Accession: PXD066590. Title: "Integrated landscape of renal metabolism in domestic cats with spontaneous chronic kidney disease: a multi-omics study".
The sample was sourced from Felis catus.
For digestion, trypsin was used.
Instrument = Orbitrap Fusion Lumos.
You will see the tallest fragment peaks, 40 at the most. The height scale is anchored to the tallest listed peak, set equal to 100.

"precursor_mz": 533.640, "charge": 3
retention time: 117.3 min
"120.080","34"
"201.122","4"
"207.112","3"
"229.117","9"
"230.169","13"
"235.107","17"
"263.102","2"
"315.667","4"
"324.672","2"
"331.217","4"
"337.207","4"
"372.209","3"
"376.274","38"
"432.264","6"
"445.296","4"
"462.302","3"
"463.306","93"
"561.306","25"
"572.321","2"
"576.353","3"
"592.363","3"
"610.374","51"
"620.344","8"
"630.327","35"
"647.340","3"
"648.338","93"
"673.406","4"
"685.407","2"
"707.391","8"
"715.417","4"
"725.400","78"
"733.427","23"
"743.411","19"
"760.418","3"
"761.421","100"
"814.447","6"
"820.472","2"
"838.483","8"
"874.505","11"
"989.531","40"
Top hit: [TMT6plex]-TTESLIDFSK[TMT6plex] [0.99]
PTMs: a TMT 6/10/11-plex tag on the N-terminus and a TMT 6/10/11-plex tag on K10 | Formula: C66[13C]8H121N13[15N]2O23 | Monoisotopic mass: 1597.8969 Da | Share of listed intensity explained: 94% | Bond coverage: 9 of 9 | Protein match: 3-hydroxyacyl-CoA dehydrogenase (HADH, A0ABI7YAW0) | Species: Felis catus | Order not fixed by the main ion series: none
Peak identities:
120.08	Imm-F
201.12	int(SL)
207.11	int(FS-CO)
229.12	int(ID)
230.17	cleaved tag
235.11	int(FS)
263.10	int(DF)
331.22	b1
376.27	y1
432.26	b2
445.30	y2-H2O
463.31	y2
561.31	b3
592.36	y3-H2O
610.37	y3
620.34	a4
630.33	b4-H2O
648.34	b4
707.39	y4-H2O
725.40	y4
733.43	a5
743.41	b5-H2O
761.42	b5
820.47	y5-H2O
838.48	y5
874.51	b6
989.53	b7